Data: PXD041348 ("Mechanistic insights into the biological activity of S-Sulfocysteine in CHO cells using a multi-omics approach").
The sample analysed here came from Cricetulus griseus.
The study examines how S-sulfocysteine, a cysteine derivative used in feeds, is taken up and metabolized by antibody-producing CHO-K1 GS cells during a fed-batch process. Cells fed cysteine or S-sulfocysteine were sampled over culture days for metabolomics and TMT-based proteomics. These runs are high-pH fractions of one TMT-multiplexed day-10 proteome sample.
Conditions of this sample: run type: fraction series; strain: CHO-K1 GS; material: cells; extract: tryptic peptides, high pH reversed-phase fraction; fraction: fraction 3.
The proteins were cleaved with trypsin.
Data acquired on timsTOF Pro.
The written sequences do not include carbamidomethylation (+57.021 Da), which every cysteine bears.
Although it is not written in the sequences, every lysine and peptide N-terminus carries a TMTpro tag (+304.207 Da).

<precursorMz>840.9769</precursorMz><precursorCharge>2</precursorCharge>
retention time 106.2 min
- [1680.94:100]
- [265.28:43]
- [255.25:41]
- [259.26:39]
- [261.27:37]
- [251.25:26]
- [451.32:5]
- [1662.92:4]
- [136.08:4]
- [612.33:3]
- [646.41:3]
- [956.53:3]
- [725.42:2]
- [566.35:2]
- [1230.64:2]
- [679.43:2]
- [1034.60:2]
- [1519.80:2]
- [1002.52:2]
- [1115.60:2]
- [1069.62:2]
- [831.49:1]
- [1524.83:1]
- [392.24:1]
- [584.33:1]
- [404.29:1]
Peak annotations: imm(Y) 136.08, b1 392.24, y1 451.32, y2 566.35, a3 584.33, b3 612.33, y3 679.43, b4 725.42, y5 956.53, b6 1002.52, y6 1069.62, b7 1115.60, b8 1230.64, prec 1680.94
Sequence: SGYINYLDK
Posterior probability: 90%
Chemical formula: C65[13C]14H123N13[15N]4O22; Calculated monoisotopic mass: 1679.9380 Da; Precursor mass error: +0.8 ppm; Cleavages seen: 6 of 8; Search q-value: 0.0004; Measured neutral mass: 1679.939 Da; Peptide ends: one end was not made by the enzyme; Order not fixed by the main ion series: G2-Y3, N5-Y6